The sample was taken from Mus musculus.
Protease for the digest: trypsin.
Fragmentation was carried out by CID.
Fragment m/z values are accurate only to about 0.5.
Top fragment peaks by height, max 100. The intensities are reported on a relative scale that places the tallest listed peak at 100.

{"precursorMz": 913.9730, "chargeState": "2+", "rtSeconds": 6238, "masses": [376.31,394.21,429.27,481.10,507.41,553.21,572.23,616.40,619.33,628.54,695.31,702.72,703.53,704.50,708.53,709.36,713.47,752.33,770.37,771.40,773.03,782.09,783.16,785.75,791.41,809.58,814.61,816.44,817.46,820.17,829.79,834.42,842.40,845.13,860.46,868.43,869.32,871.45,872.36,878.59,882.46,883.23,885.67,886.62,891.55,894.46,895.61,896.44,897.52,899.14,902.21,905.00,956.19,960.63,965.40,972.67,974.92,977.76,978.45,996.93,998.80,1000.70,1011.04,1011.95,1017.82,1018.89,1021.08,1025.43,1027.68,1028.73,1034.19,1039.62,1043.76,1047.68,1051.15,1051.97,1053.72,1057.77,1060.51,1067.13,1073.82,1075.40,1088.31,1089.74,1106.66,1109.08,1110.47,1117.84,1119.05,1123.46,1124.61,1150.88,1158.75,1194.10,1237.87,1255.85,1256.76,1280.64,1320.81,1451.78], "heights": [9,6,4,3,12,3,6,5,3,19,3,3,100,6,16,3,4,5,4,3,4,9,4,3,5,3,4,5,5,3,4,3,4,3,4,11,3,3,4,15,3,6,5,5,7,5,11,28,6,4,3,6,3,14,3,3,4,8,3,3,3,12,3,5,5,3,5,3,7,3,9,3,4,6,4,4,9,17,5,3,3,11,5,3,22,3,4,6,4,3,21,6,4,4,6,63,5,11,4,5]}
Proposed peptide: YTFC[Carbamidomethyl]PTGSPIPVMK[TMT6plex]
Reliability: very high, 99%
PTMs: carbamidomethylation on C4 and a TMT 6/10/11-plex tag on K14 | Formula: C81[13C]4H132N17[15N]O22S2 | Monoisotopic mass: 1825.9310 Da | Precursor mass error: +0.3 ppm | Explained intensity: 53% | Cleavages seen: 9 of 13 | Source protein: Bis(monoacylglycero)phosphate synthase CLN5 (Cln5, Q3UMW8) | Position in protein: 57-70 | Taxon: Mus musculus | Order taken from the database: Y1-T2, S8-I10, P11-V12
What each peak is: 376.31 -> y1 | 394.21 -> b3-H2O | 507.41 -> y2 | 572.23 -> b4 | 628.54 -> y10^2 | 703.53 -> y4 | 704.50 -> y4 iso1 | 708.53 -> y11^2 | 752.33 -> b6-H2O | 770.37 -> b6 | 782.09 -> y12^2 | 895.61 -> y6-H2O | 896.44 -> b8-H2O | 897.52 -> b8-H2O iso1 | 1000.70 -> y7 | 1057.77 -> y8 | 1106.66 -> b10-H2O | 1124.61 -> b10 | 1158.75 -> y9 | 1237.87 -> y10-H2O | 1255.85 -> y10 | 1256.76 -> y10 iso1 | 1320.81 -> b12 | 1451.78 -> b13